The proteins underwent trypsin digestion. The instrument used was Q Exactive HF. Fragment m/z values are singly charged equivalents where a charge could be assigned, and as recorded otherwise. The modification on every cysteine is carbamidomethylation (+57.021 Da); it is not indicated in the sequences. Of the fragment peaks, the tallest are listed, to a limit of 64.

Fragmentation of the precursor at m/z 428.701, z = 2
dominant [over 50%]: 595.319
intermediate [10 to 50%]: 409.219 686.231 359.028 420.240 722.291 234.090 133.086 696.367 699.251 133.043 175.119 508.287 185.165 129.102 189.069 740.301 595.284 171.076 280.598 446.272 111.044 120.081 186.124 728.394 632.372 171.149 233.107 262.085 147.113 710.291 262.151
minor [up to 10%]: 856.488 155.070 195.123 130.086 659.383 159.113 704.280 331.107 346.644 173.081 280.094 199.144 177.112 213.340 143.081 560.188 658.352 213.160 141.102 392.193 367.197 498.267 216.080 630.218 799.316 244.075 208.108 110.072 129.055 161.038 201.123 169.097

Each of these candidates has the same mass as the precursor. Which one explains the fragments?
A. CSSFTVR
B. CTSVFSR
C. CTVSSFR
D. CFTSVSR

B, namely CTSVFSR. b and y ions matched to peaks: 2 for A, 7 for B, 5 for C and 3 for D.

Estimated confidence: very strong
Matched peaks: 595.319 -> y5+, 409.219 -> y3+, 234.090 -> a2+, 696.367 -> y6+, 133.043 -> a1+, 175.119 -> y1+, 508.287 -> y4+, 120.081 -> imm. F, 262.085 -> b2+, 262.151 -> y2+, 331.107 -> b3-H2O+, 392.193 -> y3-NH3+, 244.075 -> b2-H2O+